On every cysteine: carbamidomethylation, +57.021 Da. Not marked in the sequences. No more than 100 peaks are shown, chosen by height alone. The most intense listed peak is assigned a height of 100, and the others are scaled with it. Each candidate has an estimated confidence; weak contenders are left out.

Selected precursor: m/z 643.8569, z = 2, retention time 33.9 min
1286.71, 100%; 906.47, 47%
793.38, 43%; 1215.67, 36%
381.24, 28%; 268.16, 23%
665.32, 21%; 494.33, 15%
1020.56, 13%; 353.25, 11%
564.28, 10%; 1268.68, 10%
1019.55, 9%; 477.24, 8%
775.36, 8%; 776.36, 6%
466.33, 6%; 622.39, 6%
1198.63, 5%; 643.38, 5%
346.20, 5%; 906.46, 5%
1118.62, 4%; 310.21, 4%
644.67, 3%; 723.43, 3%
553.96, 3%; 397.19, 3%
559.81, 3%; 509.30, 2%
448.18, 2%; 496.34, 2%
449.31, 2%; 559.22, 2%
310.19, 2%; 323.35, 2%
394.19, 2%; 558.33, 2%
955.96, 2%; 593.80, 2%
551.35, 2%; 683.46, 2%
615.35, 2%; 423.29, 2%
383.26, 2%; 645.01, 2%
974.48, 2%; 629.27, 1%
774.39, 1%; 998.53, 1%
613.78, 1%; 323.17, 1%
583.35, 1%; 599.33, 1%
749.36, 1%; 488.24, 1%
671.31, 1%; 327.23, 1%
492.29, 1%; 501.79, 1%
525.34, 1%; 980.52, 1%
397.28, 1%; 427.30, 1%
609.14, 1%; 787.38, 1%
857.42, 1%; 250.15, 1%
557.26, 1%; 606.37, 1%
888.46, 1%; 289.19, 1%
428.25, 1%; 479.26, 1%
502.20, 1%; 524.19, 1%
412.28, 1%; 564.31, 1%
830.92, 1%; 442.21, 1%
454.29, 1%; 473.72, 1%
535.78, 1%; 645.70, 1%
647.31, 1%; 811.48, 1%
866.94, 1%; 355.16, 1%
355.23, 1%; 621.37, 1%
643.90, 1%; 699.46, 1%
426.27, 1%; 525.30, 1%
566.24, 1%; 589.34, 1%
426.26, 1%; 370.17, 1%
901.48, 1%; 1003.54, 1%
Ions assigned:
| m/z | ion |
|---|---|
| 268.16 | b3 |
| 289.19 | y3 |
| 310.21 | int(PVL) |
| 346.20 | y4 |
| 353.25 | a4 |
| 381.24 | b4 |
| 397.19 | y8++ |
| 448.18 | int(QTSM) |
| 466.33 | a5 |
| 477.24 | y5 |
| 494.33 | b5 |
| 551.35 | int(PVLIQ) |
| 559.81 | y11++ |
| 564.28 | y6 |
| 599.33 | y12-H2O++ |
| 622.39 | b6 |
| 647.31 | y7-H2O |
| 665.32 | y7 |
| 723.43 | b7 |
| 775.36 | y8-H2O |
| 776.36 | y8-H2O M+1 |
| 793.38 | y8 |
| 888.46 | y9-H2O |
| 906.47 | y9 |
| 980.52 | b10-H2O |
| 998.53 | b10 |
| 1019.55 | y10 |
| 1118.62 | y11 |
| 1198.63 | y12-NH3 |
| 1215.67 | y12 |
| 1286.71 | prec |
Sequence: APVLIQTSMGAAK
Assignment confidence: 0.99
Molecular formula: C56H99N15O17S
Monoisotopic mass: 1285.7064 Da
Mass error: -5.6 ppm
Matched intensity: 78%
Bond coverage: 10 of 12
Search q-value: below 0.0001
Order not shown by the fragments: A11-K13

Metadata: Protein cleavage by trypsin.